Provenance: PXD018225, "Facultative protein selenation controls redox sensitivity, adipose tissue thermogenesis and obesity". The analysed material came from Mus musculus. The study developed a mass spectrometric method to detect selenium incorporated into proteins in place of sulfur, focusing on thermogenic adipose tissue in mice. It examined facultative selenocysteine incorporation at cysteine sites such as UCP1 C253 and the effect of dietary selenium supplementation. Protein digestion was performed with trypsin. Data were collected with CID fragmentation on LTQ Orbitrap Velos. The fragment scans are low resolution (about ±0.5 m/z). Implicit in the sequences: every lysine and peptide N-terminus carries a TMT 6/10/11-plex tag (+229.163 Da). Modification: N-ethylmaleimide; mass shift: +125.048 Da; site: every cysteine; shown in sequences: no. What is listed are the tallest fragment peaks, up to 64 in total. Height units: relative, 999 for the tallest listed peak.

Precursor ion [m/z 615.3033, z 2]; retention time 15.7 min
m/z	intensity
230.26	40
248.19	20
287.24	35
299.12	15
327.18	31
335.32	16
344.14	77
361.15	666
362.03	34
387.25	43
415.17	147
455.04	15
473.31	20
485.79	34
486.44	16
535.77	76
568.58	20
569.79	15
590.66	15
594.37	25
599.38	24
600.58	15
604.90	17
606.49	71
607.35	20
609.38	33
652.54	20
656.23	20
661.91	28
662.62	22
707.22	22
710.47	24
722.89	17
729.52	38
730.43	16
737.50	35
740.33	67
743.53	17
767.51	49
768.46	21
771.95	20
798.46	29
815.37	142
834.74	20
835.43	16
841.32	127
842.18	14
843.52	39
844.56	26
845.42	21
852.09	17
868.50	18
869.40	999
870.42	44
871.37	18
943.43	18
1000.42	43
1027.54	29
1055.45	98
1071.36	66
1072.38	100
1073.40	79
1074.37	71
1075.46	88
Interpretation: GQPCEWR 95%
Modifications: only the fixed ones | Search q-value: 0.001 | Measured neutral mass: 1228.592 Da | Stretches of unproven order: P3-C4
Peak assignments: 287.24 b1, 344.14 y2-NH3, 361.15 y2, 362.03 y2 isotope, 387.25 a2, 415.17 b2, 740.33 b4, 815.37 y5, 841.32 a5, 869.40 b5, 870.42 b5 isotope, 1027.54 a6, 1055.45 b6